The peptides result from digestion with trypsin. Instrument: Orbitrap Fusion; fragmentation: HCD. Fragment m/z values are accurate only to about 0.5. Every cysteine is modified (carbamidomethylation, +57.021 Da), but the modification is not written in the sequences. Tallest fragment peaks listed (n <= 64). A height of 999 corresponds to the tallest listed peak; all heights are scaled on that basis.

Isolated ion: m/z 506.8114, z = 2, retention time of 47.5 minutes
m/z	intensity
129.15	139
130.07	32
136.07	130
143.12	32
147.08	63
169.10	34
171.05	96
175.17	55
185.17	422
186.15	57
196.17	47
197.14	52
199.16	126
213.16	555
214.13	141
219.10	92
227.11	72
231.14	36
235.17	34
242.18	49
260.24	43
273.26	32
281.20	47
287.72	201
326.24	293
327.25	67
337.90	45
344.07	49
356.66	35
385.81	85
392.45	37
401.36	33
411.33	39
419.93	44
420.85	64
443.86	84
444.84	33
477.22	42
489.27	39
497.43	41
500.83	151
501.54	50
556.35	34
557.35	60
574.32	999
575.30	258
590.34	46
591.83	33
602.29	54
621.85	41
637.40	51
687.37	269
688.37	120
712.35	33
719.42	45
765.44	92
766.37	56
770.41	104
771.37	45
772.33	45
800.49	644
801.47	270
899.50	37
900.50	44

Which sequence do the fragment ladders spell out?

Given a precursor m/z of 506.8114 and a charge of 2+, the neutral mass equals 1011.608 Da.

The y ions, taken from the C-terminus, build up from water plus a proton (19.018):
y1 175.17: +156.15 = R
y 477.22: +302.05 = residues not identified by this step
y 574.32: +97.10 = P
y 687.37: +113.05 = L/I
y 800.49: +113.12 = L/I
y 899.50: +99.01 = V
The whole peptide (MH+) lies 113.12 above the last y ion, matching L/I

Take a proton (1.007) as the start and read the b series from the N-terminus:
b2 213.16: +212.15 = tentatively D + P, or L/I + V, order unknown
b3 326.24: +113.08 = L/I
b 637.40: +311.16 = residues not identified by this step
Subtract the last b ion from the whole peptide (MH+, less water): 357.20 = residues not identified by this step

Joining the ladders at b 637.40 and y 477.22: 101.00 = T
Joining the ladders at b 637.40 and y 175.17: 201.05 = tentatively N + S, order unknown

Putting the steps together: LVLLPT<gap 201.05>R. This is not a full sequence. Each L may be isoleucine.

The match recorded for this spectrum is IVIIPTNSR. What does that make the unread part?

NS weighs 201.075, for the gap of 201.05.
The peptide's calculated mass is 1011.608 Da.

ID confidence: confident, 99%
Explained peaks:
175.17	y1
185.17	a2
213.16	b2
287.72	y5++
326.24	b3
411.33	a4
477.22	y4
556.35	y5-H2O
557.35	y5-NH3
574.32	y5
575.30	y5 13C
637.40	b6
687.37	y6
688.37	y6 13C
800.49	y7
801.47	y7 13C
899.50	y8